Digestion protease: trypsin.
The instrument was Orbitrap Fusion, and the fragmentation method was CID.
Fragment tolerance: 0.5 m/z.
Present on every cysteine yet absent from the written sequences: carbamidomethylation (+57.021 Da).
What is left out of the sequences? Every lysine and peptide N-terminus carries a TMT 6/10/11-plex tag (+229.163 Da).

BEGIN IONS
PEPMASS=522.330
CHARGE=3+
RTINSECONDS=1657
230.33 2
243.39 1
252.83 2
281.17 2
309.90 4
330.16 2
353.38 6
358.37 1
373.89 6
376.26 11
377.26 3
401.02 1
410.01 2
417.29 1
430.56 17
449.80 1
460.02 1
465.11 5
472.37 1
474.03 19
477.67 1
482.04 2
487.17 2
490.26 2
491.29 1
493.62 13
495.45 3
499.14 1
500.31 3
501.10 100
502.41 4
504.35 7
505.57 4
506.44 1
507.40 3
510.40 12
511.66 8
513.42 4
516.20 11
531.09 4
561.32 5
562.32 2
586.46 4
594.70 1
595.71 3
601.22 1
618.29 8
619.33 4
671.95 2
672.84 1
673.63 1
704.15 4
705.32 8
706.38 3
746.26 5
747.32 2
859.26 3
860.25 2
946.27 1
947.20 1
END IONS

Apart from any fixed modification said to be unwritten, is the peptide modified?
No modification to report.

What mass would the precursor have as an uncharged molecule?
It is 1563.968 Da, since (m/z − 1.00728) × 3 gives that value.

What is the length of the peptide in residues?
7 amino acid residues.

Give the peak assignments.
[(309.90, "y3++"), (376.26, "y1+"), (377.26, "y1+ 13C"), (410.01, "y5++"), (474.03, "b4++"), (531.09, "b5++"), (618.29, "y3+"), (619.33, "y3+ 13C")]

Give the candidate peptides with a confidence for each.
KCVTLEK 90%

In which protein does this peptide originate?
E3 ubiquitin-protein ligase RNF212B (RNF212B, A8MTL3), residues 29 to 35.

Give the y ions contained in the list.
y1, y3 and y5.

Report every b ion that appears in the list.
b4 and b5.